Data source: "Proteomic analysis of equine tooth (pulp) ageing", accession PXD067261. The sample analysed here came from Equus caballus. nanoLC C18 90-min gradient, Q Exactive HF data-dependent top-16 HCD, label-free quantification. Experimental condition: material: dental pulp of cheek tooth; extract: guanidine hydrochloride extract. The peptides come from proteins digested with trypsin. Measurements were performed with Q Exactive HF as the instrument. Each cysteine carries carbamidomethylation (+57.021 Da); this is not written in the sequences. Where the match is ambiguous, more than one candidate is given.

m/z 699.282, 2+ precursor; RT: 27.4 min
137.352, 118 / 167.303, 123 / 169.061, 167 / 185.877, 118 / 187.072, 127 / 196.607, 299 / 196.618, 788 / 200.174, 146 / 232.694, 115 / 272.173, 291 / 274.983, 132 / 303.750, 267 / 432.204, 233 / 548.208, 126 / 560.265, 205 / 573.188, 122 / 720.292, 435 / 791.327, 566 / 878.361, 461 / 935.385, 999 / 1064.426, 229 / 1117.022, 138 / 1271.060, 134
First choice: EGFEGSACQCPR (99%)
Calculated mass: 1396.5500 Da | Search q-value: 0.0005 | Source protein: Integrin beta (ITGB2, A0A5F5PT22) | Residues: 667-678 | Species: Equus caballus
Interpreted peaks:
mz,ion
169.06,b2-H2O
187.07,b2
272.17,y2
432.20,y3
560.27,y4
720.29,y5
791.33,y6
878.36,y7
935.39,y8
1064.43,y9